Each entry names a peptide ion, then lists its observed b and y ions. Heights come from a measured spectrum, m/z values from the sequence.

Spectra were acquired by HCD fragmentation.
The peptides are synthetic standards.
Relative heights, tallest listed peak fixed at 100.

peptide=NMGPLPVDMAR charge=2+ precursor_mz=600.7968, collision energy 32
* 1086.543	1 y10
* 955.503	67 y9
* 898.482	42 y8
* 801.429	7 y7
* 688.345	100 y6
* 610.302	1 b6
* 591.292	4 y5
* 543.775	1 y10^2+
* 513.249	2 b5
* 492.223	6 y4
* 478.255	3 y9^2+
* 449.744	5 y8^2+
* 401.218	2 y7^2+
* 400.165	1 b4
* 377.197	14 y3
* 344.676	24 y6^2+
* 303.112	12 b3
* 246.091	42 b2
* 175.119	4 y1

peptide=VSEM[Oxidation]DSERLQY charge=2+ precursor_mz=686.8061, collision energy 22
* 1273.536	13 y10
* 1191.531	5 b10
* 1186.505	12 y9
* 1063.472	32 b9
* 1057.462	22 y8
* 950.388	11 b8
* 910.427	27 y7
* 795.400	19 y6
* 794.287	3 b7
* 708.367	9 y5
* 665.245	2 b6
* 637.272	26 y10^2+
* 596.269	100 b10^2+
* 593.756	26 y9^2+
* 579.325	11 y4
* 578.213	7 b5
* 532.240	12 b9^2+
* 529.235	8 y8^2+
* 475.698	6 b8^2+
* 463.186	8 b4
* 423.224	6 y3
* 316.150	6 b3
* 310.140	20 y2
* 187.108	10 b2
* 182.081	12 y1

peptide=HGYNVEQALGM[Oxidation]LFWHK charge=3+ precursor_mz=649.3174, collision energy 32
* 1662.773	1 b14
* 1476.694	1 b13
* 1375.683	2 y11
* 1329.626	1 b12
* 1246.640	4 y10
* 1216.542	4 b11
* 1118.582	13 y9
* 1069.506	8 b10
* 1047.544	22 y8
* 1012.485	9 b9
* 934.460	66 y7
* 904.943	1 y15^2+
* 900.420	31 b15^2+
* 899.401	70 b8
* 877.439	10 y6
* 876.432	1 y14^2+
* 831.890	1 b14^2+
* 828.363	48 b7
* 738.851	1 b13^2+
* 737.879	1 y12^2+
* 730.404	21 y5
* 700.305	75 b6
* 688.345	1 y11^2+
* 665.316	1 b12^2+
* 623.824	1 y10^2+
* 617.319	29 y4
* 608.774	4 b11^2+
* 571.262	100 b5
* 559.794	3 y9^2+
* 535.257	10 b10^2+
* 524.276	12 y8^2+
* 506.746	5 b9^2+
* 472.194	50 b4
* 470.251	31 y3
* 467.734	15 y7^2+
* 450.204	31 b8^2+
* 439.223	7 y6^2+
* 414.685	29 b7^2+
* 365.705	2 y5^2+
* 358.151	7 b3
* 350.656	47 b6^2+
* 286.135	10 b5^2+
* 284.172	43 y2
* 236.601	1 b4^2+
* 195.088	15 b2
* 147.113	12 y1

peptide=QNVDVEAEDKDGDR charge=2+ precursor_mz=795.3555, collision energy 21
* 1248.534	64 y11
* 1243.544	38 b11
* 1133.507	68 y10
* 1034.438	56 y9
* 1000.422	41 b9
* 905.396	51 y8
* 685.315	28 b6
* 674.305	38 y12^2+
* 590.289	53 y5
* 567.257	37 y10^2+
* 556.273	52 b5
* 457.204	42 b4
* 347.167	100 y3
* 342.177	38 b3
* 243.109	37 b2
* 175.119	36 y1

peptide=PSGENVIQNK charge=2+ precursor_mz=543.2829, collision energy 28
* 988.506	100 y9
* 939.453	5 b9
* 901.474	85 y8
* 844.452	12 y7
* 825.410	14 b8
* 715.410	34 y6
* 697.352	26 b7
* 601.367	17 y5
* 584.267	45 b6
* 502.298	54 y4
* 494.757	5 y9^2+
* 485.199	12 b5
* 389.214	39 y3
* 371.156	27 b4
* 261.156	40 y2
* 242.114	8 b3
* 185.092	55 b2
* 147.113	22 y1

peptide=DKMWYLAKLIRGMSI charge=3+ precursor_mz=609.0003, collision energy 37
* 1101.681	32 y10
* 988.597	67 y9
* 917.560	47 y8
* 791.436	43 y13^2+
* 789.465	100 y7
* 724.312	21 b5
* 676.381	74 y6
* 632.876	21 y11^2+
* 563.297	20 y5
* 551.344	21 y10^2+
* 459.284	20 y8^2+
* 375.170	20 b3
* 244.129	21 b2
* 219.134	16 y2
* 132.102	39 y1

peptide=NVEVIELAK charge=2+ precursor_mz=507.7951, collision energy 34
* 900.540	4 y8
* 801.472	100 y7
* 672.429	42 y6
* 573.361	35 y5
* 460.277	26 y4
* 343.161	14 b3
* 331.234	26 y3
* 218.150	19 y2
* 214.119	40 b2
* 147.113	13 y1

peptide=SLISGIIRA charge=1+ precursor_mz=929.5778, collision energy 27
* 840.530	100 b8
* 684.429	25 b7
* 571.345	54 b6
* 529.346	12 y5
* 458.261	55 b5
* 359.240	11 y3
* 246.156	15 y2

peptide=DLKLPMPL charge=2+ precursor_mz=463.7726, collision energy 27
* 698.391	44 b6
* 570.332	1 y5
* 567.350	8 b5
* 470.297	23 b4
* 457.248	3 y4
* 398.225	1 b7^2+
* 360.195	1 y3
* 357.213	3 b3
* 284.179	1 b5^2+
* 229.155	100 y2
* 132.102	3 y1

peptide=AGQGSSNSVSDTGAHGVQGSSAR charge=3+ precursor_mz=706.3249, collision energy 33
* 1329.614	34 y14
* 1242.582	9 y13
* 1127.555	15 y12
* 1026.508	26 y11
* 969.486	9 y10
* 936.409	8 b21^2+
* 930.925	8 y20^2+
* 902.414	8 y19^2+
* 898.449	56 y9
* 858.898	29 y18^2+
* 815.382	35 y17^2+
* 761.390	79 y8
* 758.361	57 y16^2+
* 714.845	54 y15^2+
* 704.369	15 y7
* 665.311	100 y14^2+
* 621.795	18 y13^2+
* 605.300	54 y6
* 564.281	44 y12^2+
* 513.757	11 y11^2+
* 485.247	5 y10^2+
* 477.242	33 y5
* 449.728	32 y9^2+
* 420.220	6 y4
* 333.188	9 y3
* 314.146	7 b4
* 257.124	6 b3
* 246.156	6 y2
* 175.119	28 y1
* 129.066	29 b2